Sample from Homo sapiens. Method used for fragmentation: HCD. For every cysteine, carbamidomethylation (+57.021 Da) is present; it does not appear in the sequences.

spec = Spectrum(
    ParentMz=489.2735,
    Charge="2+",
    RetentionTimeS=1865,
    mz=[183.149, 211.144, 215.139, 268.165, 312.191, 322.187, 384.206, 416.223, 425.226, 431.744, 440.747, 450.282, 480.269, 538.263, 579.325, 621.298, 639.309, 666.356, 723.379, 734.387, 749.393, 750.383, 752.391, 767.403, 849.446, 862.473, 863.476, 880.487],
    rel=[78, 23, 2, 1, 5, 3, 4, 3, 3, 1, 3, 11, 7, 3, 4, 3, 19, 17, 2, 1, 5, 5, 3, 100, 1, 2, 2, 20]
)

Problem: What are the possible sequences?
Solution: PITSEFRK 99%

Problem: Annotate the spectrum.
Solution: 450.282 y_3 +FRK, 579.325 y_4 +E, 666.356 y_5 +S, 767.403 y_6 +T, 384.206 y_6^2, 880.487 y_7 +I, 440.747 y_7^2, 211.144 b_2 +PI, 312.191 b_3 +T, 416.223 b_7^2, 749.393 y_6-H2O, 750.383 y_6-NH3, 862.473 y_7-H2O, 431.744 y_7-H2O^2, 183.149 a_2, 480.269 p-H2O^2, 215.139 int(IT), 863.476 y_7-H2O M+1

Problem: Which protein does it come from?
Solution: AMMECR1-like protein (AMMECR1L, Q6DCA0), residues 261 to 268.

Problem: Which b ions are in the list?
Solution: b2, b3 and b7.

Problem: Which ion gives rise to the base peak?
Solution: Peak at m/z 767.403, assigned y_6: the last 6 residues (TSEFRK), charge 1+.